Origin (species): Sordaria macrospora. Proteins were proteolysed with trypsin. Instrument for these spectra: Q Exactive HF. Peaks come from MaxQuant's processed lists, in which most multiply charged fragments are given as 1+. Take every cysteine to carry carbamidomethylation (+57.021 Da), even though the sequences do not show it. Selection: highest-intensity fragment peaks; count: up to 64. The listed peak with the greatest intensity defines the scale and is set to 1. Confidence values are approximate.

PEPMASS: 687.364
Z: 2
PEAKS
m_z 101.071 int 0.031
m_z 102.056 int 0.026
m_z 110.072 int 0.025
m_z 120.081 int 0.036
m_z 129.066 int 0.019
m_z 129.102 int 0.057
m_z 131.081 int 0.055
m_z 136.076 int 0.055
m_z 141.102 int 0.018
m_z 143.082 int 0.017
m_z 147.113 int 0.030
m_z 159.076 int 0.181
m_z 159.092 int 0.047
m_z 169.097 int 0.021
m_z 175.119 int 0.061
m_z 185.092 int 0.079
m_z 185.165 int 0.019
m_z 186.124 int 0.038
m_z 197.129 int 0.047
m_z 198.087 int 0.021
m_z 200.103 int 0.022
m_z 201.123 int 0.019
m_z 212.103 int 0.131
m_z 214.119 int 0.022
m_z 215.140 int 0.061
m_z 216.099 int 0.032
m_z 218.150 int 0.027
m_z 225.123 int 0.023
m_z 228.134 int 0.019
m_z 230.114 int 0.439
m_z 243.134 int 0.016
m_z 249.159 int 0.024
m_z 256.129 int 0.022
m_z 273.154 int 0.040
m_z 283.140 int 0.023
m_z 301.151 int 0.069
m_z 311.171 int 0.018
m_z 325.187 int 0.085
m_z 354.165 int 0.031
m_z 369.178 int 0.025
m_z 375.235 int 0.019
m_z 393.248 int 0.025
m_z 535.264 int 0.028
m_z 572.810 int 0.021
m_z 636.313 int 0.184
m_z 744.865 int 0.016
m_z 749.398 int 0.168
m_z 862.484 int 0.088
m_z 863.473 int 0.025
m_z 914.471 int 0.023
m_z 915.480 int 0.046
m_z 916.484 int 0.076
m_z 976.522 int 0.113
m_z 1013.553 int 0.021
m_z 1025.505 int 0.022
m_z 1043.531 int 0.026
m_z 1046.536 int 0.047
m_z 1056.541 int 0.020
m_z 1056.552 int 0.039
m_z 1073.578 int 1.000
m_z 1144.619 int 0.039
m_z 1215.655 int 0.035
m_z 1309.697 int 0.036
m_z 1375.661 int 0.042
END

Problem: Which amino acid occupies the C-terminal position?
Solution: The residue is arginine (R).

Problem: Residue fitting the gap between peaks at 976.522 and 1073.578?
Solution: Delta = 97.056; match: proline (P) (residue mass 97.053).

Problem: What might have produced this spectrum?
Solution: SAAAPNLLTCSIR
Match probability: 99%
Next best: -

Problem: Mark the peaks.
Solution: 131.081 a2, 141.102 internal AP-CO, 143.082 internal AA, 159.076 b2, 169.097 internal AP, 175.119 y1, 197.129 internal LT-H2O, 201.123 internal SI, 212.103 b3-H2O, 214.119 internal AAA, 215.140 internal LT, 228.134 internal NL, 230.114 b3, 273.154 a4, 283.140 b4-H2O, 301.151 b4, 311.171 internal AAAP, 325.187 internal PNL, 375.235 y3, 535.264 y4, 572.810 y10++, 636.313 y5, 749.398 y6, 862.484 y7, 976.522 y8, 1056.552 y9-NH3, 1073.578 y9, 1144.619 y10, 1215.655 y11

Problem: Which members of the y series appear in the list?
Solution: y1, y3, y4, y5, y6, y7, y8, y9, y10 and y11.

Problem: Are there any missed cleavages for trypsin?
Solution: None.

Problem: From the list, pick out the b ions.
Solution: b2, b3 and b4.

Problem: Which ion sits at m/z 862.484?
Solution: At m/z 862.484 the ion is y7, which denotes the last 7 residues (LLTCSIR), charge 1+.